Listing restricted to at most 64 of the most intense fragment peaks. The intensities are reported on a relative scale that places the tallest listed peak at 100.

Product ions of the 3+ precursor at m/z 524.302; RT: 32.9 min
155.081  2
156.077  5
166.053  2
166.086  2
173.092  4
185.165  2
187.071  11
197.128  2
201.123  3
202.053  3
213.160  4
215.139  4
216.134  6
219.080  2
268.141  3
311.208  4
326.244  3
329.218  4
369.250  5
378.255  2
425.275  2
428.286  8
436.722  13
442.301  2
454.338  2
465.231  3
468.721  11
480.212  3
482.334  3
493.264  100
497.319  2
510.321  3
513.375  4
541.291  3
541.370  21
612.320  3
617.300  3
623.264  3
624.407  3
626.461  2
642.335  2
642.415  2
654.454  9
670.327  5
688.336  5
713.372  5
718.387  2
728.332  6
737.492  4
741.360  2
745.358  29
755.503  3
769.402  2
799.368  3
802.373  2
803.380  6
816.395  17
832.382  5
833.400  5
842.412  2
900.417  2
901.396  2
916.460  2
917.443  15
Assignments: y(7) 745.358; b(5) 541.370; y(8) 816.395; y(9) 917.443; y(2)-H2O 187.071; b(6) 654.454; b(4) 428.286; y(7)-NH3 728.332; b(2) 216.134; b(7)-H2O²⁺ 369.250; y(6)-H2O 670.327; y(6) 688.336; b(7)-H2O 737.492; a(5) 513.375; internal-IT 215.139; internal-LV 213.160; b(3)-H2O 311.208; internal-TA 173.092; b(3) 329.218; y(5) 617.300; b(7) 755.503; y(8)-NH3 799.368; internal-LVI 326.244; internal-LV-CO 185.165; y(9)-NH3 900.417; b(7)²⁺ 378.255; internal-IT-H2O 197.128; internal-TA-H2O 155.081; internal-KLVI 454.338; a(6) 626.461
Peptide candidates:
* SKLVIITAGARQQEG (0.99)
Modified residues: none; Calculated monoisotopic mass: 1569.8839 Da; Matched intensity: 48%; Cleavages seen: 9 of 14; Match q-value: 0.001; Measured neutral mass: 1569.884 Da; Stretches of unproven order: S1-K2, R11-G15

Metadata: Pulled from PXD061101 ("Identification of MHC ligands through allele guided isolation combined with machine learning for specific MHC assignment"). Sample: Homo sapiens. Experimental condition: strain: LP-1; material: cell line MHC class I immunopeptides; extract: 35% acetonitrile C18 elution. Which protease was used? None; the peptides were measured undigested. Recorded with HCD fragmentation (instrument: Q Exactive).